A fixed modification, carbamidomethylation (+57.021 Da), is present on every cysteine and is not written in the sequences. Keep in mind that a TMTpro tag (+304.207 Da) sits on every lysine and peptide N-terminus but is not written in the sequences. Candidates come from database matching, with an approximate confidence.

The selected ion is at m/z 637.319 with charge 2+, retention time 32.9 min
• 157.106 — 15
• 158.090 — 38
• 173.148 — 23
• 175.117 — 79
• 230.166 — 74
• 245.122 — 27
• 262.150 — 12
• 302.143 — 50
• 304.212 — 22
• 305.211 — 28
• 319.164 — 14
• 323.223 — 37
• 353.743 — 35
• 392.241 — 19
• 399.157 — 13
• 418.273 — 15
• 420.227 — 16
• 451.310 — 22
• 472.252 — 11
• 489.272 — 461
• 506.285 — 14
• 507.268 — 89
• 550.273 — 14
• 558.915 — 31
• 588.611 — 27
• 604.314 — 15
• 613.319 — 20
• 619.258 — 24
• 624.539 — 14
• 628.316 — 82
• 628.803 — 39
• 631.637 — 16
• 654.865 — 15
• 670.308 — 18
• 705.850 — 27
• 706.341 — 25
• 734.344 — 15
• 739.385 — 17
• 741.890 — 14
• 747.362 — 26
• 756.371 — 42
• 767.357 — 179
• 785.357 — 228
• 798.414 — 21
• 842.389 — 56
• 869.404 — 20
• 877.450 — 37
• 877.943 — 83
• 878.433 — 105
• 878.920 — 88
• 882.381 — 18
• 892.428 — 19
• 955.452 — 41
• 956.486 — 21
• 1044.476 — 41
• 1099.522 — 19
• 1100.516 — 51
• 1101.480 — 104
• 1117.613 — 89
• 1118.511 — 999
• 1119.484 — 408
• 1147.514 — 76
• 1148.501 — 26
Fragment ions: y1 +R = 175.117 | y2 +S = 262.150 | y3 +G = 319.164 | y5 +GI = 489.272 | y6 +D = 604.314 | y7 +Y = 767.357 | y8 +D = 882.381 | b1 +S = 392.241 | b2 +D = 507.268 | b4 +YD = 785.357 | b5 +G = 842.389 | b6 +I = 955.452 | b8 +GS = 1099.522 | y1-H2O = 157.106 | y1-NH3 = 158.090 | y2-NH3 = 245.122 | y3-NH3 = 302.143 | y5-NH3 = 472.252 | prec-H2O^2 = 628.316 | prec-NH3^2 = 628.803 | cleaved tag = 305.211
Call: SDYDGIGSR, 99%
PTMs: only the fixed ones; Elemental formula: C47[13C]7H85N13[15N]2O20; Theoretical neutral mass: 1272.6271 Da; Explained intensity: 35%; Protein match: ATP-dependent RNA helicase DDX3X (DDX3X, O00571); Location: 102-110; Taxon: Homo sapiens; Precursor neutral mass: 1272.623 Da; Order taken from the database: none

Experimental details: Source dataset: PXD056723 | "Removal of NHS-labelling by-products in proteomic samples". The study covers Homo sapiens and Bos taurus. The study develops a post-labelling treatment to reverse over-labelling of serine, threonine and tyrosine residues by NHS-ester isobaric (TMT) reagents, aiming to improve identification and quantitation. A BSA/casein digest was treated with methanol, ammonium hydroxide, hydroxylamine or methylamine, and TMTpro-labelled Expi293 human cell peptides were quenched with Tris, hydroxylamine or methylamine, then pooled and phospho-enriched to test compatibility with phosphopeptides. Conditions of this sample: strain: Expi293; material: cell line tryptic peptides; treatment: Tris quench. Digestion was done with trypsin. Acquired on Orbitrap Ascend with HCD.